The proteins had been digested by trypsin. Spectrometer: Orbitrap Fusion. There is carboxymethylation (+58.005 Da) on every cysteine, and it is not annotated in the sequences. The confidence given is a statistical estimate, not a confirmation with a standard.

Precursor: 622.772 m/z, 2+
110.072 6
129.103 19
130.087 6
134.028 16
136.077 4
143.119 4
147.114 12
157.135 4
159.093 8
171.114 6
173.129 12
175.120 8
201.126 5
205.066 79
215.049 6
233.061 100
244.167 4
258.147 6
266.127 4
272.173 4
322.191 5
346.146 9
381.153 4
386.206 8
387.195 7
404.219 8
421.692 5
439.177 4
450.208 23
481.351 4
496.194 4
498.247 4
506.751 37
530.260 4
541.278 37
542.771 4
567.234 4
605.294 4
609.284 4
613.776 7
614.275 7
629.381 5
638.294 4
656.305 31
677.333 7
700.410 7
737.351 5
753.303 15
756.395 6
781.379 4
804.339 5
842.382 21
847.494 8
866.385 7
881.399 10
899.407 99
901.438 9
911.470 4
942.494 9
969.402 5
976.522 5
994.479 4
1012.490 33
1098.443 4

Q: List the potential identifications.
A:
1. CALGWDHQEK [0.99]

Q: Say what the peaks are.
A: 147.11: y1 +K, 404.22: y3 +QE, 541.28: y4 +H, 656.31: y5 +D, 842.38: y6 +W, 421.69: y6 2+, 899.41: y7 +G, 450.21: y7 2+, 1012.49: y8 +L, 506.75: y8 2+, 233.06: b2 +CA, 346.15: b3 +L, 969.40: b8, 1098.44: b9 +E, 129.10: y1-H2O, 130.09: y1-NH3, 258.15: y2-H2O, 386.21: y3-H2O, 387.20: y3-NH3, 638.29: y5-H2O, 881.40: y7-H2O, 994.48: y8-H2O, 215.05: b2-H2O, 134.03: a1, 205.07: a2, 613.78: prec-H2O 2+, 143.12: int LG-CO, 171.11: int LG, 266.13: int HQ, 381.15: int DHQ, 439.18: int WDH, 496.19: int GWDH, 567.23: int WDHQ, 110.07: H immonium, 159.09: W immonium, 614.28: prec-H2O 2+ isotope

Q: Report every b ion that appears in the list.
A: b2, b3, b8 and b9.

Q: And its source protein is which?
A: Src substrate cortactin (CTTN, Q14247), residues 246 to 255.

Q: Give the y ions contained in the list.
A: y1, y3, y4, y5, y6, y7 and y8.